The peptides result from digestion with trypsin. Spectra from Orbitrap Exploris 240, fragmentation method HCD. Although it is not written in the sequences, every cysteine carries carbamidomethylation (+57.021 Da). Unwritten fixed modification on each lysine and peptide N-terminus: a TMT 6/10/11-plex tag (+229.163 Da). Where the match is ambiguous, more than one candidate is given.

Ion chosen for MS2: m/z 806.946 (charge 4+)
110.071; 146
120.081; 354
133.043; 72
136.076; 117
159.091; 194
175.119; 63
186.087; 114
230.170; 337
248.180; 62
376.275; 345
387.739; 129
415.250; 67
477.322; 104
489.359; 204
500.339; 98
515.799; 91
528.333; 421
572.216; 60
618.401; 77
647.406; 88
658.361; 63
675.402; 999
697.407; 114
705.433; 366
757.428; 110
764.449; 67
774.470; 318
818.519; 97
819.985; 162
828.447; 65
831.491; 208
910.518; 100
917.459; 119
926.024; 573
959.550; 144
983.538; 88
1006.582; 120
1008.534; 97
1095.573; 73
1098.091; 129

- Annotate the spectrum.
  {"675.40": "b5", "926.02": "y12^2+", "528.33": "b4", "705.43": "y4", "120.08": "immonium F", "376.28": "y1", "230.17": "whole tag", "774.47": "b6", "831.49": "b7", "489.36": "y2", "819.99": "y10^2+", "959.55": "b8", "1098.09": "y16^2+", "1006.58": "y7", "186.09": "internal GQ", "500.34": "a4", "818.52": "y5", "983.54": "y13^2+", "647.41": "a5", "618.40": "y3", "415.25": "b3"}

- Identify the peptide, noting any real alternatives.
  GAGLFVGQAGTADPDKFQGMISELK, near certain, 99%

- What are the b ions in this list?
  b3, b4, b5, b6, b7 and b8.

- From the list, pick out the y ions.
  y1, y2, y3, y4, y5, y7, y10, y12, y13 and y16.

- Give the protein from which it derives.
  Collagen alpha-1(XVIII) chain (Col18a1, P39061), residues 651 to 675.

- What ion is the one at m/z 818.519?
  At m/z 818.519 the ion is y5, which denotes the last 5 residues (ISELK), charge 1+.